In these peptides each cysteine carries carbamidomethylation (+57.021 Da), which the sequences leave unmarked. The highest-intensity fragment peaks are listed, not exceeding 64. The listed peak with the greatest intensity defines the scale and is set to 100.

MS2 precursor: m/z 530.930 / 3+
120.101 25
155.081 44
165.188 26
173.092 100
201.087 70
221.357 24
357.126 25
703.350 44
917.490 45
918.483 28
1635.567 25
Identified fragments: 173.09 a2 | 201.09 b2 | 703.35 y6 | 917.49 y8
Ranking:
#1 AEADTSVTLGNHTFK (0.60)
Observed mass: 1589.768 Da

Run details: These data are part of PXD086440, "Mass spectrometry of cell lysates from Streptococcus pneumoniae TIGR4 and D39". The study's record names Streptococcus pneumoniae TIGR4 and Streptococcus pneumoniae D39. Conditions of this sample: strain: TIGR4; genotype: wild type; material: cell lysate; extract: size-exclusion fractions 4-5, >10 kDa, SDS-PAGE band. Proteins were digested with trypsin. MS used: Q Exactive HF.